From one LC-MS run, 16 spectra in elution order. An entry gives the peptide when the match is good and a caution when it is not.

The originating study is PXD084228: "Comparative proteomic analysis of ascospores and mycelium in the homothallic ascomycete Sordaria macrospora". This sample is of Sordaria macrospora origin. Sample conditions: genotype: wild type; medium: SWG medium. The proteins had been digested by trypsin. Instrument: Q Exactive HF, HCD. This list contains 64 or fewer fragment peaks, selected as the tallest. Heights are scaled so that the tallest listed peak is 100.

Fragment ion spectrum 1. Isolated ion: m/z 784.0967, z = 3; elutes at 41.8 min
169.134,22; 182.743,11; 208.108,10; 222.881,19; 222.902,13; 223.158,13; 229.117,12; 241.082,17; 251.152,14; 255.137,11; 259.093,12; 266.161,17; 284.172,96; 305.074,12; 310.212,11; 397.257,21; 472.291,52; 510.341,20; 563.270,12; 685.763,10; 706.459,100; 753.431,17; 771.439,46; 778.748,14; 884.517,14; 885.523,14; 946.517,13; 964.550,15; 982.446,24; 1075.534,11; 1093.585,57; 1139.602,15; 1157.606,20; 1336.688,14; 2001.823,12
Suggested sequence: KPFVPTTIEGSVEEEPVIIHK isolated at M+1
Posterior probability: 99%
Bond coverage: 11 of 20
Organism: Sordaria macrospora
Fragment assignments: 284.172 [y2], 397.257 [y3], 510.341 [y4], 706.459 [y6], 964.550 [y8], 1093.585 [y9], 1336.688 [y12], 472.291 [b4], 771.439 [b7], 884.517 [b8], 1157.606 [b11], 266.161 [y2-H2O], 946.517 [y8-H2O], 753.431 [b7-H2O], 1139.602 [b11-H2O], 229.117 [internal VE], 241.082 [internal EE-H2O], 251.152 [internal IH], 259.093 [internal EE], 310.212 [internal PVI], 885.523 [b8 iso1]

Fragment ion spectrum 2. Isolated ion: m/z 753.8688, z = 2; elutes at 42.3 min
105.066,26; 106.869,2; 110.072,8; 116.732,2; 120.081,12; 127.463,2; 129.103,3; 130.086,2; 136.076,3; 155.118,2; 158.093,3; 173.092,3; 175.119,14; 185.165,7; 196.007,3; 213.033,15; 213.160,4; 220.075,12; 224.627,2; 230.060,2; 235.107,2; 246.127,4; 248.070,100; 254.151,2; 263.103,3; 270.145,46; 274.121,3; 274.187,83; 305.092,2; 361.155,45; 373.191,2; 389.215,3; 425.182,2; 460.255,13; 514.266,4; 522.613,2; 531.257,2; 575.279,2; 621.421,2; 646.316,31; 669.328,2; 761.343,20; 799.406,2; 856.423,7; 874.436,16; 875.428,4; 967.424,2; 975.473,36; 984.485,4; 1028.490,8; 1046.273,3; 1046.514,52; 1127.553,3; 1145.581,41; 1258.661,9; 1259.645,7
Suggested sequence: SC[+57.0215]IVATLDADADVR isolated at M+1
Posterior probability: 99%
Bond coverage: 11 of 13
Organism: Sordaria macrospora
Fragment assignments: 175.119 [y1], 274.187 [y2], 389.215 [y3], 460.255 [y4], 575.279 [y5], 646.316 [y6], 761.343 [y7], 975.473 [y9], 1046.514 [y10], 1145.581 [y11], 1258.661 [y12], 248.070 [b2], 361.155 [b3], 531.257 [b5], 158.093 [y1-NH3], 856.423 [y8-H2O], 230.060 [b2-H2O], 220.075 [a2], 173.092 [internal AT], 185.165 [internal IV-CO], 213.160 [internal IV], 246.127 [internal C[+57.0215]I-CO], 274.121 [internal C[+57.0215]I], 373.191 [internal C[+57.0215]IV]

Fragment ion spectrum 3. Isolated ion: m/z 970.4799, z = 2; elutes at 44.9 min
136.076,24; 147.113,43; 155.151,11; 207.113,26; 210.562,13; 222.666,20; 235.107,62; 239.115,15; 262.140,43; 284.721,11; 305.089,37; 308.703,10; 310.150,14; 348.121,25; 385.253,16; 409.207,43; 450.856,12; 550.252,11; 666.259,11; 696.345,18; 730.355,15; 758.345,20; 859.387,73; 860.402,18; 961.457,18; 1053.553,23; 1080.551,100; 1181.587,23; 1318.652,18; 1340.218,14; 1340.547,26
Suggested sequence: YAVTDAHTPSSISSIFDK isolated at M+1
Posterior probability: 99%
Bond coverage: 9 of 17
Organism: Sordaria macrospora
Fragment assignments: 147.113 [y1], 262.140 [y2], 409.207 [y3], 696.345 [y6], 1080.551 [y10], 1181.587 [y11], 1318.652 [y12], 235.107 [b2], 550.252 [b5], 758.345 [b7], 859.387 [b8], 207.113 [a2], 961.457 [prec-NH3++], 239.115 [internal HT], 310.150 [internal AHT], 136.076 [imm Y]

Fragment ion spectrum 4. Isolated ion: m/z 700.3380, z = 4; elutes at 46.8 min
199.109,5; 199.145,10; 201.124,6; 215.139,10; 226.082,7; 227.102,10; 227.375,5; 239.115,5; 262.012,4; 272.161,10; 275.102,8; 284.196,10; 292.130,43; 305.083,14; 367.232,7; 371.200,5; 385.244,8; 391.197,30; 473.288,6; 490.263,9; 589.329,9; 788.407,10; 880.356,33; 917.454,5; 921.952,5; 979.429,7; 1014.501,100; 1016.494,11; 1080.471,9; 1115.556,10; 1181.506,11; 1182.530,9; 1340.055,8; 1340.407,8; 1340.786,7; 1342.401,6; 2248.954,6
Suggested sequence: YQVVVLTN[+0.9840]QNTDLQTTVGEYC[+57.0215]HSK
Posterior probability: 35%
Alternative assignments: YQVVVLTNQN[+0.9840]TDLQTTVGEYC[+57.0215]HSK (confidence 30%); YQVVVLTNQ[+0.9840]NTDLQTTVGEYC[+57.0215]HSK (confidence 10%); YQVVVLTNQNTDLQ[+0.9840]TTVGEYC[+57.0215]HSK (confidence 5%)
Fragment assignments (best match): 371.200 [y3], 880.356 [y7], 979.429 [y8], 1080.471 [y9], 1181.506 [y10], 292.130 [b2], 391.197 [b3], 490.263 [b4], 589.329 [b5], 275.102 [b2-NH3]

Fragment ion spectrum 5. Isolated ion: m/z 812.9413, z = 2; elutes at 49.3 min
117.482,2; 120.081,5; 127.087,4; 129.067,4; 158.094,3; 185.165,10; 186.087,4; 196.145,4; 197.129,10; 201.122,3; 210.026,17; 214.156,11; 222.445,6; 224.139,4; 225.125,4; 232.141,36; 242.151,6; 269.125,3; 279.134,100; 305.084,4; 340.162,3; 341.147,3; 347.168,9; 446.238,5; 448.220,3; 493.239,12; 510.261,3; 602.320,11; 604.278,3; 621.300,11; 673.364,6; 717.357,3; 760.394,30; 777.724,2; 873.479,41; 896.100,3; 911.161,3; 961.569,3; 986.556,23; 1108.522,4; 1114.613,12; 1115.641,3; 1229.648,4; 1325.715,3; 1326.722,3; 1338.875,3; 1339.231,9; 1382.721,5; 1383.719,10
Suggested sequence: QLGPN[+0.9840]QILSAGVVDGR
Posterior probability: 90%
Alternative assignments: QLGPNQILSAGVVDGR isolated at M+1 (confidence 5%)
The extra dalton could be deamidation or an isotope peak.
Bond coverage: 12 of 15
Organism: Sordaria macrospora
Fragment assignments (best match): 232.141 [y2], 347.168 [y3], 446.238 [y4], 602.320 [y6], 673.364 [y7], 760.394 [y8], 873.479 [y9], 986.556 [y10], 1114.613 [y11], 1229.648 [y12], 1326.722 [y13], 1383.719 [y14], 242.151 [b2], 158.094 [y1-NH3], 224.139 [b2-H2O], 225.125 [b2-NH3], 493.239 [b5-H2O], 621.300 [b6-H2O], 214.156 [a2], 129.067 [internal AG], 201.122 [internal LS], 341.147 [internal PN[+0.9840]Q]

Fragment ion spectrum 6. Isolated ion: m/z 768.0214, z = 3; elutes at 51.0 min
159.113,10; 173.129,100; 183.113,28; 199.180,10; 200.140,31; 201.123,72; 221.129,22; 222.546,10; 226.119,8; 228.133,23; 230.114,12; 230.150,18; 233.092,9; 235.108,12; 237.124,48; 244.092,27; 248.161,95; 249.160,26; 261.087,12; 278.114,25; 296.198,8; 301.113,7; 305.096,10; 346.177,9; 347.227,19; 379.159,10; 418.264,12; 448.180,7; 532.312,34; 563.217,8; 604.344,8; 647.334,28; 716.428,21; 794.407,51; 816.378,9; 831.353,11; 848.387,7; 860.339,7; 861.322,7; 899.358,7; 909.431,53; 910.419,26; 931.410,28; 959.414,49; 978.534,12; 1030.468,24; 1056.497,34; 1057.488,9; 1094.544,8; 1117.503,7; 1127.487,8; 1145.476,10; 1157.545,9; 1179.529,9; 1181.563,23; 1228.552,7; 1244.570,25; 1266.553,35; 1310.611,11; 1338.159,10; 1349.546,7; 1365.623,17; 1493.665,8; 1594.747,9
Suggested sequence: VTYNETTQVSTFDFDNAVTK plus a sodium ion in place of a proton (+21.982 Da), site not determined
Posterior probability: 90%
Organism: Sordaria macrospora
Fragment assignments: 248.161 [y2], 347.227 [y3], 418.264 [y4], 532.312 [y5], 647.334 [y6], 794.407 [y7], 931.410 [y8], 1179.529 [y10], 1266.553 [y11], 1365.623 [y12], 1493.665 [y13], 1594.747 [y14], 848.387 [y15++], 201.123 [b2], 230.150 [y2-H2O], 183.113 [b2-H2O], 346.177 [b3-H2O], 173.129 [a2], 200.140 [internal QV-CO], 228.133 [internal QV], 230.114 [internal TQ], 244.092 [internal NE], 278.114 [internal YN], 301.113 [internal DNA], 379.159 [internal TYN], 448.180 [internal FDNA]

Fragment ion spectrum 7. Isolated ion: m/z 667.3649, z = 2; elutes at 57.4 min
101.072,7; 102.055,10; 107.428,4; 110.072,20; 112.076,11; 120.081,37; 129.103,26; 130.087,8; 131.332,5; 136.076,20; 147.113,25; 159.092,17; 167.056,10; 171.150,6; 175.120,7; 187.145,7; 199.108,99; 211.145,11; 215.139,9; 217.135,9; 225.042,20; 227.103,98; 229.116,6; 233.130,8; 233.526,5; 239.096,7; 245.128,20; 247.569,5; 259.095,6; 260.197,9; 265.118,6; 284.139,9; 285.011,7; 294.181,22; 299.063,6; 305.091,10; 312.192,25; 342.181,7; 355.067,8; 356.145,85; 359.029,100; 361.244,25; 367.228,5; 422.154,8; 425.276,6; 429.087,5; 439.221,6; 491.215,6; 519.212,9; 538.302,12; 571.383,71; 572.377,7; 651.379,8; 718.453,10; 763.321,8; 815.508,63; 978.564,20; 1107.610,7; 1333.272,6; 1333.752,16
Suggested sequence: PEEYPFPLTLK
Posterior probability: 90%
Bond coverage: 8 of 10
Organism: Sordaria macrospora
Cleavage: one end was not made by the enzyme
Fragment assignments: 147.113 [y1], 260.197 [y2], 361.244 [y3], 571.383 [y5], 718.453 [y6], 815.508 [y7], 978.564 [y8], 1107.610 [y9], 227.103 [b2], 356.145 [b3], 519.212 [b4], 763.321 [b6], 129.103 [y1-H2O], 130.087 [y1-NH3], 199.108 [a2], 491.215 [a4], 187.145 [internal LT-CO], 211.145 [internal PL], 215.139 [internal LT], 217.135 [internal PF-CO], 245.128 [internal PF], 259.095 [internal EE], 294.181 [internal PLT-H2O], 312.192 [internal PLT], 342.181 [internal PFP], 422.154 [internal EEY], 425.276 [internal PLTL], 102.055 [imm E], 120.081 [imm F], 136.076 [imm Y]

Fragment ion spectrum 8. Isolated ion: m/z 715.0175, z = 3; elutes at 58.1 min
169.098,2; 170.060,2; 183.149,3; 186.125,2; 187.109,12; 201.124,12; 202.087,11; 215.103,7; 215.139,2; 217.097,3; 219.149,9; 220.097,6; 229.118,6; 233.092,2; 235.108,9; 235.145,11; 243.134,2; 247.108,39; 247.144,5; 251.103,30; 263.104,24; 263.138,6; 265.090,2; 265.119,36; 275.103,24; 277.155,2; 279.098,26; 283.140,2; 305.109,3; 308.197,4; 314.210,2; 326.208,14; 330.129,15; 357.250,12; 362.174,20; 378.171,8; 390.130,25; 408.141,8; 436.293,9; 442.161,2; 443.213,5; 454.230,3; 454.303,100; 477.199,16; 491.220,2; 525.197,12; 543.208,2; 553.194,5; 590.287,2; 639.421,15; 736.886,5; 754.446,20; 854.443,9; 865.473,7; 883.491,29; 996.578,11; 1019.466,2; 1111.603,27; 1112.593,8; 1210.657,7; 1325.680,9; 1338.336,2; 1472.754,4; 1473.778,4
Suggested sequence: EYDYVFDVDIEDGKPPLK isolated at M+1
Posterior probability: 99%
Bond coverage: 9 of 17
Organism: Sordaria macrospora
Fragment assignments: 357.250 [y3], 454.303 [y4], 639.421 [y6], 754.446 [y7], 883.491 [y8], 996.578 [y9], 1111.603 [y10], 1472.754 [y13], 736.886 [y13++], 408.141 [b3], 436.293 [y4-H2O], 865.473 [y8-H2O], 275.103 [b2-H2O], 390.130 [b3-H2O], 553.194 [b4-H2O], 265.119 [a2], 186.125 [internal GK], 187.109 [internal DV-CO], 201.124 [internal DI-CO], 215.103 [internal DV], 215.139 [internal IE-CO], 219.149 [internal VF-CO], 229.118 [internal DI], 235.108 [internal FD-CO], 235.145 [internal YV-CO], 243.134 [internal IE], 247.144 [internal VF], 251.103 [internal YD-CO], 263.104 [internal FD], 263.138 [internal YV], 279.098 [internal YD], 308.197 [internal PPL], 330.129 [internal DVD], 362.174 [internal VFD], 442.161 [internal YDY], 443.213 [internal DVDI], 477.199 [internal FDVD]

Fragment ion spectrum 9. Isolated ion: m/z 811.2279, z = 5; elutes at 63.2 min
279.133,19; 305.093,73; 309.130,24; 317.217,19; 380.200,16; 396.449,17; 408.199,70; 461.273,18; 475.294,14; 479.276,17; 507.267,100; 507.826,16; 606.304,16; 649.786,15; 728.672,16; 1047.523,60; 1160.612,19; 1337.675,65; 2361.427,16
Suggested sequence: GHNVVPSSSVVPHNDPTLLFTNAGM[+15.9949]NQFKPIFLGTIGK isolated at M+2
Posterior probability: 45%
Fragment assignments: 317.217 [y3], 475.294 [y5], 309.130 [b3], 408.199 [b4], 507.267 [b5], 1160.612 [b12]

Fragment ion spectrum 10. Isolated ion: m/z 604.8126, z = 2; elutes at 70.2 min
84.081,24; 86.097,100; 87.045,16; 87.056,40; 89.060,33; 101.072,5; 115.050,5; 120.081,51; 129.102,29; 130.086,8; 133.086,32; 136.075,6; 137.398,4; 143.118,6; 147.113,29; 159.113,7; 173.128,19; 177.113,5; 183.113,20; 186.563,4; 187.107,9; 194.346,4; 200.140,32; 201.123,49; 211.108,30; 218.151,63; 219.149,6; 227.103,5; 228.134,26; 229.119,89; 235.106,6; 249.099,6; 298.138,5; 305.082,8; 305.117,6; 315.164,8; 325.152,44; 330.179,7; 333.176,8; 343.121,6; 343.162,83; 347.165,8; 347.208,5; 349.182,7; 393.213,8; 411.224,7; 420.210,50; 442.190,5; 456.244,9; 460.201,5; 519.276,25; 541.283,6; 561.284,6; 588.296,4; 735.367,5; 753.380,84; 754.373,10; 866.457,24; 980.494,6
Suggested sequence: [+27.9949]-SLNLFSVSDAK
Posterior probability: 85%
Bond coverage: 8 of 10
Organism: Sordaria macrospora
Fragment assignments: 147.113 [y1], 218.151 [y2], 333.176 [y3], 420.210 [y4], 519.276 [y5], 753.380 [y7], 866.457 [y8], 980.494 [y9], 229.119 [b2], 343.162 [b3], 456.244 [b4], 129.102 [y1-H2O], 130.086 [y1-NH3], 200.140 [y2-H2O], 588.296 [y6-H2O], 735.367 [y7-H2O], 211.108 [b2-H2O], 325.152 [b3-H2O], 201.123 [a2], 315.164 [a3], 159.113 [internal SV-CO], 187.107 [internal SV], 228.134 [internal LN], 235.106 [internal FS], 84.081 [imm K-NH3], 86.097 [imm L/I], 87.056 [imm N], 120.081 [imm F]

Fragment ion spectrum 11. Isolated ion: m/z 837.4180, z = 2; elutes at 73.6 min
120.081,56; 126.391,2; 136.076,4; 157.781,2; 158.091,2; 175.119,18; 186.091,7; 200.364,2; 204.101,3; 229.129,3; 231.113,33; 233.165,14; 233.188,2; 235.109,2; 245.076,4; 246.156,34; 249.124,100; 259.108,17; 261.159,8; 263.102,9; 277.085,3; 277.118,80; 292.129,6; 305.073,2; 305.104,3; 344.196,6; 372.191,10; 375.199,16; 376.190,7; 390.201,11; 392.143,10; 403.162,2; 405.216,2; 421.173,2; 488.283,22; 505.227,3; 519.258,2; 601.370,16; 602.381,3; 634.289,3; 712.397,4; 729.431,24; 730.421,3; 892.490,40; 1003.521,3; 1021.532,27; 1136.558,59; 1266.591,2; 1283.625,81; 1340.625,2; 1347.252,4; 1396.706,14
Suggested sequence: EFIFDEYQILEAR isolated at M+1
Posterior probability: 99%
Bond coverage: 11 of 12
Organism: Sordaria macrospora
Fragment assignments: 175.119 [y1], 246.156 [y2], 375.199 [y3], 488.283 [y4], 601.370 [y5], 729.431 [y6], 892.490 [y7], 1021.532 [y8], 1136.558 [y9], 1283.625 [y10], 1396.706 [y11], 277.118 [b2], 390.201 [b3], 158.091 [y1-NH3], 229.129 [y2-NH3], 712.397 [y6-NH3], 1003.521 [y8-H2O], 1266.591 [y10-NH3], 259.108 [b2-H2O], 372.191 [b3-H2O], 519.258 [b4-H2O], 634.289 [b5-H2O], 249.124 [a2], 233.165 [internal FI-CO], 235.109 [internal FD-CO], 245.076 [internal DE], 261.159 [internal FI], 263.102 [internal FD], 292.129 [internal YQ], 392.143 [internal FDE], 403.162 [internal EYQ-H2O], 405.216 [internal YQI], 421.173 [internal EYQ], 505.227 [internal IFDE], 120.081 [imm F], 136.076 [imm Y]

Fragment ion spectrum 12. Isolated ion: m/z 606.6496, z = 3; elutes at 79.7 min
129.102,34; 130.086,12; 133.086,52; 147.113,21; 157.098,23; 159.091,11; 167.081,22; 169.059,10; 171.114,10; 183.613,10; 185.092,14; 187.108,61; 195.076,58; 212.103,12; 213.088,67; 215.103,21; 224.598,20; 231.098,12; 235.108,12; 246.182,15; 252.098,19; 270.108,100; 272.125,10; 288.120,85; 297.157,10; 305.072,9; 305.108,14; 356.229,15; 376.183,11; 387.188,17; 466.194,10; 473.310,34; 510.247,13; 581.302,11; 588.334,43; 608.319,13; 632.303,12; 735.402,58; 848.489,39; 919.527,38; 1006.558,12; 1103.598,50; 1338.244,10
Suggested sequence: [+27.9949]-TTGVDVNPSALFDVQVK
Posterior probability: 90%
Bond coverage: 11 of 16
Organism: Sordaria macrospora
Fragment assignments: 147.113 [y1], 246.182 [y2], 473.310 [y4], 588.334 [y5], 735.402 [y6], 848.489 [y7], 919.527 [y8], 1006.558 [y9], 231.098 [b2], 288.120 [b3], 387.188 [b4], 129.102 [y1-H2O], 130.086 [y1-NH3], 356.229 [y3-H2O], 213.088 [b2-H2O], 270.108 [b3-H2O], 157.098 [internal GV], 167.081 [internal PS-H2O], 185.092 [internal PS], 187.108 [internal VD-CO], 212.103 [internal NP], 215.103 [internal VD], 272.125 [internal GVD]

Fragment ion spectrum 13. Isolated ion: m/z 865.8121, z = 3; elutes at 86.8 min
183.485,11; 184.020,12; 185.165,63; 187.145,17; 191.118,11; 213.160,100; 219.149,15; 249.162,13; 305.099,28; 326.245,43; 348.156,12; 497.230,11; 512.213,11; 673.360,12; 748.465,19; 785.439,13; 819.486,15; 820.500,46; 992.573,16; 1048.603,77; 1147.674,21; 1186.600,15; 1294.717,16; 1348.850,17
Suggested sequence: VILYN[+0.9840]SSGPSPALFVGTAAFELIVK isolated at M+1
Posterior probability: 55%
Alternative assignments: VILYNSSGPSPALFVGTAAFELIVK isolated at M+2 (confidence 35%)
The extra dalton could be deamidation or an isotope peak.
Organism: Sordaria macrospora
Fragment assignments (best match): 748.465 [y6], 819.486 [y7], 1048.603 [y10], 1147.674 [y11], 213.160 [b2], 326.245 [b3], 673.360 [b6-H2O], 185.165 [a2], 348.156 [internal AFE]

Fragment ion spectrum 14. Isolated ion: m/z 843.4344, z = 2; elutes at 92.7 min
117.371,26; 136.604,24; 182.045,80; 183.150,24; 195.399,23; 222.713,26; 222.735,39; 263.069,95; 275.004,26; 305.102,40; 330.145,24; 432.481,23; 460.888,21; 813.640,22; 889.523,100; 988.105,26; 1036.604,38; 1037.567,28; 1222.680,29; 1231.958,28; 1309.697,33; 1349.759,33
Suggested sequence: DM[+15.9949]ISWFPIFFPLR isolated at M+1
Posterior probability: 90%
Bond coverage: 5 of 12
Organism: Sordaria macrospora
Fragment assignments: 889.523 [y7], 1036.604 [y8], 1222.680 [y9], 1309.697 [y10], 263.069 [b2]

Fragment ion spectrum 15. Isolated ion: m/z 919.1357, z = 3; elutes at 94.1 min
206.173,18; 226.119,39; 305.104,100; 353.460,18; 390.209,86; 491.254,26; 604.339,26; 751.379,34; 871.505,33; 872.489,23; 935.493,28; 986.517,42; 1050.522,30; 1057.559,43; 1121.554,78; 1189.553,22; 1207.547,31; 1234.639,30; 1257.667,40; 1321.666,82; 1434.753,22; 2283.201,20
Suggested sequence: QDIDYPQYLALLSIADALM[+15.9949]ITSQR isolated at M+1
Posterior probability: 95%
Bond coverage: 12 of 23
Organism: Sordaria macrospora
Fragment assignments: 390.209 [y3], 491.254 [y4], 604.339 [y5], 751.379 [y6], 935.493 [y8], 1050.522 [y9], 1121.554 [y10], 1234.639 [y11], 1321.666 [y12], 1434.753 [y13], 2283.201 [y20], 1207.547 [b10], 986.517 [y9-CH4SO], 1057.559 [y10-CH4SO], 1257.667 [y12-CH4SO], 1189.553 [b10-H2O], 226.119 [internal PQ]

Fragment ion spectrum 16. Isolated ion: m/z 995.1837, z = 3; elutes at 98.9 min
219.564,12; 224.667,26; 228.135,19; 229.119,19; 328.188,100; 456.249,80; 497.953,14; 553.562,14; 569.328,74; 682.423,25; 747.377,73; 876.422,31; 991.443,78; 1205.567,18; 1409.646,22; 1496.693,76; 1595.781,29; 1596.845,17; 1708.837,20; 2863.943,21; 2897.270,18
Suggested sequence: [+27.9949]-SIVQLLYETSLLVSGFTIDEPAGFAER
Posterior probability: 85%
Bond coverage: 13 of 26
Organism: Sordaria macrospora
Fragment assignments: 747.377 [y7], 876.422 [y8], 991.443 [y9], 1205.567 [y11], 1409.646 [y13], 1496.693 [y14], 1595.781 [y15], 1708.837 [y16], 229.119 [b2], 328.188 [b3], 456.249 [b4], 569.328 [b5], 682.423 [b6], 228.135 [internal VQ]